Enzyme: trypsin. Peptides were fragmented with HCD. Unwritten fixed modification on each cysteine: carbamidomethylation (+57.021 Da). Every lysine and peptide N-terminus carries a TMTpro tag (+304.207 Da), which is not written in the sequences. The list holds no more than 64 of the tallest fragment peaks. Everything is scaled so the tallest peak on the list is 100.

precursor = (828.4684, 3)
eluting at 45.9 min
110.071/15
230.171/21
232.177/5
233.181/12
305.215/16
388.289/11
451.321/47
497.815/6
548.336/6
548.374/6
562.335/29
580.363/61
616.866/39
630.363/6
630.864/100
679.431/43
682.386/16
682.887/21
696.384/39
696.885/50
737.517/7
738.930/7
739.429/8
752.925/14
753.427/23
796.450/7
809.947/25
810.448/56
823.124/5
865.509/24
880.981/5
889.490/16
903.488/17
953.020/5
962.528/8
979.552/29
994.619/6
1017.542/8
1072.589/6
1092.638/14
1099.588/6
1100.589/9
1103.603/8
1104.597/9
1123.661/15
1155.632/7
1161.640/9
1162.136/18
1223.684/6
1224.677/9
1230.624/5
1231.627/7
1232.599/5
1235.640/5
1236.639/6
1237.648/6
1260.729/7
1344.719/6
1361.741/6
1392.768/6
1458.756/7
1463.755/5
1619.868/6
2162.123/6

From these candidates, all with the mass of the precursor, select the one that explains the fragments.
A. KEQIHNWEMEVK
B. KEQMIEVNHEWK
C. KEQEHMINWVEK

KEQEHMINWVEK (C). Series b and y, matched ions: 5 for A, 6 for B and 17 for C.

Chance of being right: 99%
Matched peaks:
  110.071 imm H
  305.215 intact tag
  451.321 y_1
  497.815 b_3++
  562.335 b_4++
  580.363 y_2
  630.864 b_5++
  679.431 y_3
  696.384 b_6++
  696.885 b_6++ isotope
  737.517 b_1
  752.925 b_7++
  753.427 b_7++ isotope
  809.947 b_8++
  865.509 y_4
  962.528 y_5-NH3
  979.552 y_5
  994.619 b_3
  1092.638 y_6
  1123.661 b_4
  1223.684 y_7
  1224.677 y_7 isotope
  1260.729 b_5